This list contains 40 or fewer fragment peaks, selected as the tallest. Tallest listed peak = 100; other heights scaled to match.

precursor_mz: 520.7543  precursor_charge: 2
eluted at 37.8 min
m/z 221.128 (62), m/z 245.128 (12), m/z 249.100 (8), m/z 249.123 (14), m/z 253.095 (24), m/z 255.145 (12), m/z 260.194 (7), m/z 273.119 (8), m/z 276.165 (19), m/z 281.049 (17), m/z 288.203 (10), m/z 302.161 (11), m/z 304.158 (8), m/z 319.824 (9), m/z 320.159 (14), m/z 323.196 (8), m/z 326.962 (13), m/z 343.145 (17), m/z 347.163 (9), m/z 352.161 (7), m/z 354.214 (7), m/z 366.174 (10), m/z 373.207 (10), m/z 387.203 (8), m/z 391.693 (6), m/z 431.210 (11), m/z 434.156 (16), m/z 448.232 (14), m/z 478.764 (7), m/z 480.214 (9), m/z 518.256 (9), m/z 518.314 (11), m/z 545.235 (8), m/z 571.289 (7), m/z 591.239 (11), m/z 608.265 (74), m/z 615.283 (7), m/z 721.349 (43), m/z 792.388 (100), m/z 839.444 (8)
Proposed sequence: TFAIC(+57.02)C(+57.02)LR (prob. 0.99)
Calculated mass: 1039.4943 Da; Mass error: -0.2 ppm; Matched intensity: 56%; Measured neutral mass: 1039.494 Da; Residues the ladder does not order: T1-F2, L7-R8
Interpreted peaks: 221.128 = a2 | 249.123 = b2 | 288.203 = y2 | 320.159 = b3 | 431.210 = y3-NH3 | 434.156 = IC(+57.02)C(+57.02) internal | 448.232 = y3 | 591.239 = y4-NH3 | 608.265 = y4 | 721.349 = y5 | 792.388 = y6

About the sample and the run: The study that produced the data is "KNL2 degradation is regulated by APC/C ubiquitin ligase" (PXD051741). Sample origin: Arabidopsis thaliana. Recorded for this sample: extract: IgG bead affinity purification, in-gel tryptic digest. The enzyme used for digestion was trypsin. Instrument = maXis.